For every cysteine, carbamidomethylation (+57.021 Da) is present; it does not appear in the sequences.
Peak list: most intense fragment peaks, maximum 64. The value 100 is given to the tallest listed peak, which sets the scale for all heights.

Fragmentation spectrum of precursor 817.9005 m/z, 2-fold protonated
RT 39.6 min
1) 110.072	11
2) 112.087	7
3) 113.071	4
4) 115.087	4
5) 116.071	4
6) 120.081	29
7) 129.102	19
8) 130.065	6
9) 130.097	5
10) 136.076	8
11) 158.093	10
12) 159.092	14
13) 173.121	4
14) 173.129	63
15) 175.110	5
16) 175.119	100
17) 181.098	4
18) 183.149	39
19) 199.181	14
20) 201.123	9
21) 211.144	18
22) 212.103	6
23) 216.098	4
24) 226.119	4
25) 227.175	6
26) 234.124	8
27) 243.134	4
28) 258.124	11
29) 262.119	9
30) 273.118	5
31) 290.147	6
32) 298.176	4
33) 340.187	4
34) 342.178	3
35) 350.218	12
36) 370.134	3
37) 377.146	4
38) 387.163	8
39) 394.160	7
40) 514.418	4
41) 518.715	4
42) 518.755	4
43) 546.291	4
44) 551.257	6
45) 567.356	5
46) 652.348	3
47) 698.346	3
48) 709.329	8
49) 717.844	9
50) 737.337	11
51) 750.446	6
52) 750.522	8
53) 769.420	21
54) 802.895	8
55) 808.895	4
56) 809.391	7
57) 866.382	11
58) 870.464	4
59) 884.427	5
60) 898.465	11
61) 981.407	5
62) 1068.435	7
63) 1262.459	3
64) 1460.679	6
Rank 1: SLPLRSDEWFNDR (prob. 0.99)
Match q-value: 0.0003 | Measured neutral mass: 1633.786 Da | Order not shown by the fragments: S1-L2, L4-R5, F10-N11
Labelled peaks:
1) 110.072	11 = ?
2) 112.087	7 = R-NH3 immonium
3) 113.071	4 = ?
4) 115.087	4 = ?
5) 116.071	4 = ?
6) 120.081	29 = F immonium
7) 129.102	19 = ?
8) 130.065	6 = ?
9) 130.097	5 = ?
10) 136.076	8 = ?
11) 158.093	10 = y1-NH3+
12) 159.092	14 = W immonium
13) 173.121	4 = ?
14) 173.129	63 = a2+
15) 175.110	5 = ?
16) 175.119	100 = y1+
17) 181.098	4 = ?
18) 183.149	39 = internal LP-CO
19) 199.181	14 = ?
20) 201.123	9 = b2+
21) 211.144	18 = internal LP
22) 212.103	6 = ?
23) 216.098	4 = ?
24) 226.119	4 = ?
25) 227.175	6 = ?
26) 234.124	8 = internal FN-CO
27) 243.134	4 = ?
28) 258.124	11 = ?
29) 262.119	9 = internal FN
30) 273.118	5 = y2-NH3+
31) 290.147	6 = y2+
32) 298.176	4 = b3+
33) 340.187	4 = ?
34) 342.178	3 = ?
35) 350.218	12 = ?
36) 370.134	3 = ?
37) 377.146	4 = internal FND
38) 387.163	8 = y3-NH3+
39) 394.160	7 = ?
40) 514.418	4 = ?
41) 518.715	4 = ?
42) 518.755	4 = ?
43) 546.291	4 = ?
44) 551.257	6 = y4+
45) 567.356	5 = b5+
46) 652.348	3 = ?
47) 698.346	3 = internal PLRSDE
48) 709.329	8 = y11-NH3++
49) 717.844	9 = y11++
50) 737.337	11 = y5+
51) 750.446	6 = ?
52) 750.522	8 = ?
53) 769.420	21 = b7+
54) 802.895	8 = ?
55) 808.895	4 = prec-H2O++
56) 809.391	7 = prec-NH3++
57) 866.382	11 = y6+
58) 870.464	4 = a8+
59) 884.427	5 = ?
60) 898.465	11 = b8+
61) 981.407	5 = y7+
62) 1068.435	7 = y8+
63) 1262.459	3 = ?
64) 1460.679	6 = b12+

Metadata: The sample under study is from Macrostomum lignano. Experimental condition: strain: DV1. The proteins underwent trypsin digestion. Instrument used: Q Exactive. Fragmentation used: HCD.